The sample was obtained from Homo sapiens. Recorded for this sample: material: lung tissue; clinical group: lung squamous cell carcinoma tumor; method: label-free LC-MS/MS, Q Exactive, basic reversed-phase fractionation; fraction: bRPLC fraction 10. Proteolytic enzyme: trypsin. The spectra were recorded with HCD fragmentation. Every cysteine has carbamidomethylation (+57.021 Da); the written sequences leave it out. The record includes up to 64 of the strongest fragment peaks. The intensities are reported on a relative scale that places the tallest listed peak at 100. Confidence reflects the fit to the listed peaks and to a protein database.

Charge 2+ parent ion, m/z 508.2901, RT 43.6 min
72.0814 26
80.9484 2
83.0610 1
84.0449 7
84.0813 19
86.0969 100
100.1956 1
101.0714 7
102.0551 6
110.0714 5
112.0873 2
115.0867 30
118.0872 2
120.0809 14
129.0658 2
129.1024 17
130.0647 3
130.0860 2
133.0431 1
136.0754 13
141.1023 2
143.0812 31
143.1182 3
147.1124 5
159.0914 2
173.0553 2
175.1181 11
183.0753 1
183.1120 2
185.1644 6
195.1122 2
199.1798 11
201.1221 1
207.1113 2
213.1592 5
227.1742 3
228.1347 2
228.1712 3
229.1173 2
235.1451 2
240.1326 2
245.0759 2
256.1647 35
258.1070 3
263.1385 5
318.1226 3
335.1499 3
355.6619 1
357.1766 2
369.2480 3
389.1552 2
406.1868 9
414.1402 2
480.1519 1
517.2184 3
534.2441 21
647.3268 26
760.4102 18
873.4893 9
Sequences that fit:
1) (+43.01)-VIIIQACR: 99%
Chemical formula: C43H78N14O12S
Intensity explained: 71%
Backbone bonds with an ion: 7 of 7
Source protein: Caspase-1 (CASP1, P29466)
Residues: 279-286
Neutral mass: 1014.566 Da
Order not fixed by the main ion series: none
Marked peaks:
86.10	imm. L/I
256.16	b2+
143.08	b1+
115.09	a1+
647.33	y5+
72.08	imm. V
534.24	y4+
760.41	y6+
175.12	y1+
199.18	internal-II-CO
406.19	y3+
873.49	y7+
84.04	imm. Q-NH3
101.07	imm. Q
228.17	a2+
318.12	y2-NH3+
517.22	y4-NH3+
227.17	internal-II
335.15	y2+
369.25	b3+
112.09	imm. R-NH3
389.16	y3-NH3+
133.04	imm. C(cam)